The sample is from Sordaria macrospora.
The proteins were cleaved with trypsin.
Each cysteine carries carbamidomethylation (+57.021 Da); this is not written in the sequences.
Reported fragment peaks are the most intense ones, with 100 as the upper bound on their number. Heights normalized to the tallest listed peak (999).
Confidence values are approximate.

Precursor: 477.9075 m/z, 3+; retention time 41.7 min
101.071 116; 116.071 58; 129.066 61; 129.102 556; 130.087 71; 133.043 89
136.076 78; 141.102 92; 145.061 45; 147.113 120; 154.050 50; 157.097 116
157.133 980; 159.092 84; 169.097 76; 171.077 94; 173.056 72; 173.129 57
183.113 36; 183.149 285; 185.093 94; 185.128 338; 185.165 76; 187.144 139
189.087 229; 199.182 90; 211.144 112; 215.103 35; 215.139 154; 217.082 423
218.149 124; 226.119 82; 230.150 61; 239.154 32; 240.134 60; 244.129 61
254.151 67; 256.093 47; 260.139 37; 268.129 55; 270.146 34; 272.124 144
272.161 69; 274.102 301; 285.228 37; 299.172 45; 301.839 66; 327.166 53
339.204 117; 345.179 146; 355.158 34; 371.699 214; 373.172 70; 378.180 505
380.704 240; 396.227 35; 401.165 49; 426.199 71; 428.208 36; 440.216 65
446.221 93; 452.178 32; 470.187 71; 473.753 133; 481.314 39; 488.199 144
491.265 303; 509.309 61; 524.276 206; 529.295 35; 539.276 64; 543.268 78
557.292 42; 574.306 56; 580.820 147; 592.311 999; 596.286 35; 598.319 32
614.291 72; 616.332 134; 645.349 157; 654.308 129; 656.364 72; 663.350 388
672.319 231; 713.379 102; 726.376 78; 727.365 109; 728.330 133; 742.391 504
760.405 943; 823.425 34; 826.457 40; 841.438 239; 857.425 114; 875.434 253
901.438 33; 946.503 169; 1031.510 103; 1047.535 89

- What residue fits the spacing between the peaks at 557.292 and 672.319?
  The spacing comes out at 115.027. That corresponds to aspartate (D), residue mass 115.027.

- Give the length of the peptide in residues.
  The peptide is 14 residues long.

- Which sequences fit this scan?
  ALSEGVDPATLCAK
ID confidence: 0.90

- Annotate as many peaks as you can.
  592.311: y5
157.133: a2
760.405: y7
129.102: y1-H2O
378.180: y3
742.391: y7-H2O
217.082: internal SE
663.350: y6
185.128: b2
491.265: y4
274.102: internal SEG
875.434: y8
380.704: y7²⁺
672.319: b7
189.087: internal SE-CO
371.699: y7-H2O²⁺
215.139: internal TL
272.124: internal GVD
187.144: internal TL-CO
654.308: b7-H2O
218.149: y2
147.113: y1
157.097: internal GV
857.425: y8-H2O
1031.510: y10
141.102: internal PA-CO
133.043: immonium C(cam)
169.097: internal PA
130.087: y1-NH3
373.172: internal SEGV
272.161: b3
254.151: b3-H2O
440.216: b5-H2O
539.276: b6-H2O
574.306: y5-H2O
401.165: internal EGVD
256.093: internal SEG-H2O
557.292: b6
215.103: internal VD
529.295: a6
270.146: internal PAT

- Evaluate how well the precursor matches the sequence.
  The m/z calculates to 477.9098, so the error is -4.8 ppm.

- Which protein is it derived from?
  methionine--tRNA ligase (SMACR_05195, A0A8S8ZUZ7), residues 73 to 86.